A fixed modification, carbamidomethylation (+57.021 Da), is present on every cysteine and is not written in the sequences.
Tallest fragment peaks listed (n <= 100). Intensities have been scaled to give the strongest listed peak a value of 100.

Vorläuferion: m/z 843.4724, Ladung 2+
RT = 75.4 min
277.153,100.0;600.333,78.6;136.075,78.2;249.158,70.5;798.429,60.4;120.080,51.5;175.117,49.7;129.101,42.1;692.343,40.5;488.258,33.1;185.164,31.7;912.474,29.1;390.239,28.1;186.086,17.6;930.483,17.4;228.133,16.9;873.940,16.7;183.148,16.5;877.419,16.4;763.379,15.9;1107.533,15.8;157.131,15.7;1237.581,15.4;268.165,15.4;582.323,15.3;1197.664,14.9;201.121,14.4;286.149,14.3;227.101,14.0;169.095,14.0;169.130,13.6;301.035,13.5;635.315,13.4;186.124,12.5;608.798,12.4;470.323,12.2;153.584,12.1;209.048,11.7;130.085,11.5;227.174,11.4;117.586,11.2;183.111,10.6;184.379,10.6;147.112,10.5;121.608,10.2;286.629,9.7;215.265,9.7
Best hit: YILVTAINPTPLGEGK 0.90
Modified residues: none
Elemental formula: C78H128N18O23
Calculated monoisotopic mass: 1684.9400 Da
Error: -5.8 ppm
Share of listed intensity explained: 52%
Bond coverage: 6 of 15
Species: Nitrospira moscoviensis
Observed mass: 1684.930 Da
Peak assignments:
* 129.101 = y1-H2O
* 130.085 = y1-NH3
* 136.075 = imm Y
* 147.112 = y1
* 183.111 = int. VT-H2O
* 186.124 = y2-H2O
* 201.121 = int. VT
* 227.174 = int. IL
* 228.133 = int. IN
* 249.158 = a2
* 268.165 = int. PLG
* 277.153 = b2
* 390.239 = b3
* 582.323 = y6-H2O
* 600.333 = y6
* 798.429 = y8
* 912.474 = y9

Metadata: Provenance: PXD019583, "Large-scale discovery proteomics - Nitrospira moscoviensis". Species of origin: Nitrospira moscoviensis. Sample conditions: run type: fraction series; strain: M-1; genome: NZ_CP011801.1; material: cells; medium: NOB mineral salts medium with nitrite; setting: membrane bioreactor, steady state; extract: soluble protein fraction, high pH reversed-phase fractionated; fraction: high pH fraction 6. Proteolysis: trypsin. Analysis was carried out on Q Exactive.